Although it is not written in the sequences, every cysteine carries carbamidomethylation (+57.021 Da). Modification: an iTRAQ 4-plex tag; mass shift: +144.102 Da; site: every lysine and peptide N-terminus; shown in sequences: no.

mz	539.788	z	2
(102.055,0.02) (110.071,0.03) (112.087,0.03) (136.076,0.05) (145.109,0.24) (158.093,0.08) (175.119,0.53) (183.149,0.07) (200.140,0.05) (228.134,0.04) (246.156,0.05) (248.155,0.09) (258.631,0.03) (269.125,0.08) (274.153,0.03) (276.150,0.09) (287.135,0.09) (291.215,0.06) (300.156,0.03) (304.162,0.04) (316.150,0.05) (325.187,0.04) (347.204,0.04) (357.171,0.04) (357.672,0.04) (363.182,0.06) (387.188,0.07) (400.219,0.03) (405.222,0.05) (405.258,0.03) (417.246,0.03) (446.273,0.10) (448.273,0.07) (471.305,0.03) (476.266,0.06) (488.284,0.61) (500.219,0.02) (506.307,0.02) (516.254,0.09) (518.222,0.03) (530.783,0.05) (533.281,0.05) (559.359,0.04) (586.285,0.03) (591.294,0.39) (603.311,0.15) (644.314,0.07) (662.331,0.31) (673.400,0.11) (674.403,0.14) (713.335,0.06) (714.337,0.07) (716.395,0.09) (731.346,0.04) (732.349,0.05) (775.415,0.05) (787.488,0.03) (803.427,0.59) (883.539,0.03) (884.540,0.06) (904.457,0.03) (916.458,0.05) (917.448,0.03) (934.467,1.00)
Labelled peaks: y4 at 488.284; y7 at 803.427; y1 at 175.119; b4 at 591.294; b5 at 662.331; whole tag at 145.109; y5 at 603.311; y6 at 716.395; b1 at 276.150; a1 at 248.155; y2-NH3 at 287.135; y1-NH3 at 158.093; SLDA internal at 387.188; a3 at 448.273; b5-H2O at 644.314; b3 at 476.266; b2 at 363.182; b6 at 775.415; SLD internal at 316.150; prec-H2O^2 at 530.783; y2 at 304.162; y3-NH3 at 400.219; LDA internal at 300.156; y3 at 417.246; b7 at 904.457; y5-NH3 at 586.285; imm. R-NH3 at 112.087; imm. E at 102.055
Putative peptide: MSLDAIER
Estimated confidence: secure
PTMs: only the fixed ones; Chemical formula: C42[13C]3H79N12[15N]O15S; Backbone bonds with an ion: 7 of 7; Source protein: Carnitine O-palmitoyltransferase 1, muscle isoform (Cpt1b, Q924X2); Precursor neutral mass: 1077.561 Da; Order not fixed by the main ion series: none

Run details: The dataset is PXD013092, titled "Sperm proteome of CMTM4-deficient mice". Organism: Mus musculus. Sample details: material: sperm; itraq mix: Cmtm4 knockout and wild type. Cleaved with trypsin. Instrument used: Q Exactive.